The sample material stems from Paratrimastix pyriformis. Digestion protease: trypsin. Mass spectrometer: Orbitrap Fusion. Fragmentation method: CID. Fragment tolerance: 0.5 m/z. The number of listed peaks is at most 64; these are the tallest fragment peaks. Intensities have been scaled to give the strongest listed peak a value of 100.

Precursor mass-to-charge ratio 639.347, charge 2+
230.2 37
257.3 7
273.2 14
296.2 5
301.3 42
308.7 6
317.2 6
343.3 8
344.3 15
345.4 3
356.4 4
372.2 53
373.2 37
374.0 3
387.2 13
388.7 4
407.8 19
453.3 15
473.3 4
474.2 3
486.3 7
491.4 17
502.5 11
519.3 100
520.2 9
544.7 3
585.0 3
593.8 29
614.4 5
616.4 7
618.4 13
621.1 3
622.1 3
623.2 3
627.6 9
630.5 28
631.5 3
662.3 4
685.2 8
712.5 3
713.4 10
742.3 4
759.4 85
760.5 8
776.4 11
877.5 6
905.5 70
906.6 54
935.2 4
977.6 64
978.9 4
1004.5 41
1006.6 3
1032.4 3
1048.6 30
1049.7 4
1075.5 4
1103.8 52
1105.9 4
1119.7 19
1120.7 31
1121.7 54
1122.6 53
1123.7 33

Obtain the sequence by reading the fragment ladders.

Precursor (2+) at m/z 639.347: neutral mass 1276.679 Da.

Series: y; read from: C-terminus; start: water plus a proton (19.018):
y(n) 502.5: +483.5 = a gap that this step does not resolve
y(n) 662.3: +159.8 = C(+57.02)
y(n) 759.4: +97.1 = P
y(n) 977.6: +218.2 = a mass that would fit A + F, or A + M(+15.99), or M + S
From the last y ion to the intact peptide (MH+): 300.1 = A with the terminal +229.16

b series read N-terminus first; origin at a proton (1.007):
b1 301.3: +300.3 = A with the terminal +229.16
b2 372.2: +70.9 = A
b3 519.3: +147.1 = F
b4 616.4: +97.1 = P
b5 776.4: +160.0 = C(+57.02)
b6 905.5: +129.1 = E
b7 1004.5: +99.0 = V
b8 1103.8: +99.3 = V
Delta (MH+ - H2O - last b): 155.9 = R

We match the spectrum to [TMT6plex]-AAFPC[Carbamidomethyl]EVVR, calculated mass 1276.680 Da.

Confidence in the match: 0.99
Annotated peaks: 502.5 y4; 662.3 y5; 759.4 y6; 977.6 y8; 301.3 b1; 372.2 b2; 519.3 b3; 616.4 b4; 776.4 b5; 905.5 b6; 1004.5 b7; 1103.8 b8; 257.3 y2-NH3; 356.4 y3-NH3; 742.3 y6-NH3; 273.2 a1; 344.3 a2; 491.4 a3; 877.5 a6; 630.5 precursor-H2O^2; 520.2 b3+i; 760.5 y6+i